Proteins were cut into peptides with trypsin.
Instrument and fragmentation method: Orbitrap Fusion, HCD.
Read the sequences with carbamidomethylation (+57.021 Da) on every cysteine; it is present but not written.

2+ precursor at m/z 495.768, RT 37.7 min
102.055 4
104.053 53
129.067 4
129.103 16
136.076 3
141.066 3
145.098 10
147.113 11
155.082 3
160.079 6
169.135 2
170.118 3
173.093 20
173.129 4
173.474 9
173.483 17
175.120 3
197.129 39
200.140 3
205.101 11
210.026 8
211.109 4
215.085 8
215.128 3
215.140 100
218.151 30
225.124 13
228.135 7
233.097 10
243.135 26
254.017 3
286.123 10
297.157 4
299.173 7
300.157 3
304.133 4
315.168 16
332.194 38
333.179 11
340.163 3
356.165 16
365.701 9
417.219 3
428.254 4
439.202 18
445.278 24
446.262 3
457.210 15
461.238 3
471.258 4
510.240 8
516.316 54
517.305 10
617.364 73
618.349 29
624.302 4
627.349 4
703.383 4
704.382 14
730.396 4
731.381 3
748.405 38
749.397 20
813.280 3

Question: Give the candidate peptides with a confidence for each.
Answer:
- ELMTAINAK, probability 0.99

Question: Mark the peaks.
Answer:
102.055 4 a1
104.053 53 immonium M
129.067 4 none
129.103 16 y1-H2O
136.076 3 none
141.066 3 none
145.098 10 internal TA-CO
147.113 11 y1
155.082 3 internal TA-H2O
160.079 6 none
169.135 2 none
170.118 3 none
173.093 20 internal TA
173.129 4 none
173.474 9 none
173.483 17 none
175.120 3 none
197.129 39 none
200.140 3 y2-H2O
205.101 11 internal MT-CO
210.026 8 none
211.109 4 none
215.085 8 internal MT-H2O
215.128 3 none
215.140 100 a2
218.151 30 y2
225.124 13 b2-H2O
228.135 7 internal IN
233.097 10 internal MT
243.135 26 b2
254.017 3 none
286.123 10 internal MTA-H2O
297.157 4 none
299.173 7 internal AIN
300.157 3 none
304.133 4 internal MTA
315.168 16 y3-NH3
332.194 38 y3
333.179 11 none
340.163 3 none
356.165 16 b3-H2O
365.701 9 y7-H2O++
417.219 3 internal LMTA
428.254 4 y4-NH3
439.202 18 none
445.278 24 y4
446.262 3 none
457.210 15 b4-H2O
461.238 3 none
471.258 4 none
510.240 8 none
516.316 54 y5
517.305 10 none
617.364 73 y6
618.349 29 none
624.302 4 none
627.349 4 none
703.383 4 none
704.382 14 none
730.396 4 y7-H2O
731.381 3 y7-NH3
748.405 38 y7
749.397 20 none
813.280 3 none

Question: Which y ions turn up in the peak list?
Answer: y1, y2, y3, y4, y5, y6 and y7.

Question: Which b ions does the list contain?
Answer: b2.